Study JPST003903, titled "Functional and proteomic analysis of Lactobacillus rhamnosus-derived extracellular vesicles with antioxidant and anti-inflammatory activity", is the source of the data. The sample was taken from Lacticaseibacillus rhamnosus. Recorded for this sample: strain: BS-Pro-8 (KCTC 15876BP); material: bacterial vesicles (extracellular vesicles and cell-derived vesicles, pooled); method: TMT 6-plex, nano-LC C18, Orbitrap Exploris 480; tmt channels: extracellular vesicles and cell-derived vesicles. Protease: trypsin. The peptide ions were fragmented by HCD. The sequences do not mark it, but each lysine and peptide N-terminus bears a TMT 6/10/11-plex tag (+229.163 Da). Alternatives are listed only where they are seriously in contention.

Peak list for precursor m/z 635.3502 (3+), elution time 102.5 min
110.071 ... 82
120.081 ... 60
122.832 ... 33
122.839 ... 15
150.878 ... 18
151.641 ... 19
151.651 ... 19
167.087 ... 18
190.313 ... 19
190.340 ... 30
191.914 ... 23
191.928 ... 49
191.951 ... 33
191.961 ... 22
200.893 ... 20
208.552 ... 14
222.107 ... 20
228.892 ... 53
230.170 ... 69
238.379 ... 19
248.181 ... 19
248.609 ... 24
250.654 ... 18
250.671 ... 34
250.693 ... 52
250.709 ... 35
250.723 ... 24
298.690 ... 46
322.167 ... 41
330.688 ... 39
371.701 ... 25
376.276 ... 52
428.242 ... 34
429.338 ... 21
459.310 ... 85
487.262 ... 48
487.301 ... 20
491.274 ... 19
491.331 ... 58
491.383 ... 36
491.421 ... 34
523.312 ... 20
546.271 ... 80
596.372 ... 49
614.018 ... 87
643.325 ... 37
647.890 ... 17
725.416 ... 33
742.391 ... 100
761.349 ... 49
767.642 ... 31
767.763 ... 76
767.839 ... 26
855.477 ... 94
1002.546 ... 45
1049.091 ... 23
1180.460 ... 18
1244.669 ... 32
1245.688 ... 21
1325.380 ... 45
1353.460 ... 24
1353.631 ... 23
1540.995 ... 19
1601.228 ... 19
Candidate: SNDPVLFLEHM[Oxidation]K
Conf.: almost certain
Other candidates: none
Mods: oxidation on M11 | Calculated monoisotopic mass: 1903.0279 Da | Error: +0.4 ppm | Matched intensity: 43% | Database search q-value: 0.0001 | Measured neutral mass: 1903.029 Da | Order not shown by the fragments: S1-D3, L8-E9
Marked peaks: 110.071 = immonium H, 120.081 = immonium F, 230.170 = whole tag, 298.690 = y3-CH4SO^2+, 330.688 = y3^2+, 376.276 = y1, 459.310 = y2-CH4SO, 523.312 = y2, 546.271 = b3, 596.372 = y3-CH4SO, 614.018 = parent-CH4SO^3+, 643.325 = b4, 725.416 = y4-CH4SO, 742.391 = b5, 855.477 = b6, 1002.546 = b7, 1244.669 = b9